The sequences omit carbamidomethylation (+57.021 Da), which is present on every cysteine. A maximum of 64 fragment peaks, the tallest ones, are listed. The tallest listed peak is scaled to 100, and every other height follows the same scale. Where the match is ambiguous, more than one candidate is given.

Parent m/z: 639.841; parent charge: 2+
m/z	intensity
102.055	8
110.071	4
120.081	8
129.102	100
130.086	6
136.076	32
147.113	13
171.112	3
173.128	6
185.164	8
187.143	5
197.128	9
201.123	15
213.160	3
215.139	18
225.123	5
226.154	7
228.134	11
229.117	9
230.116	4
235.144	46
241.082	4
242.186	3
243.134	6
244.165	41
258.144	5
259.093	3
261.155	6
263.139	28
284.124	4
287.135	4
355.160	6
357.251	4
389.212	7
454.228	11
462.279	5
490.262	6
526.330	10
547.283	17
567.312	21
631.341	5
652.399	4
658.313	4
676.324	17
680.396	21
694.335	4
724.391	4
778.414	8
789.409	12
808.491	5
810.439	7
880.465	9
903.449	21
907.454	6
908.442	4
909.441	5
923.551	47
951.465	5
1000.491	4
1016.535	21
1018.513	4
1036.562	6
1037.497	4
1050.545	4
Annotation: 102.055 [imm E], 129.102 [y1-H2O], 130.086 [y1-NH3], 136.076 [imm Y], 147.113 [y1], 235.144 [a2], 261.155 [y3], 263.139 [b2], 287.135 [internal-GTGA], 389.212 [y5], 490.262 [b4], 547.283 [y7], 658.313 [y8-H2O], 676.324 [y8], 789.409 [b7], 903.449 [y10], 1016.535 [y11], 1018.513 [b10]
Call: YVINLEGTGAGGK
Match probability: 0.99
PTMs: none
Chemical formula: C56H91N15O19

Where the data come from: The sample was digested using trypsin. Acquired with HCD fragmentation.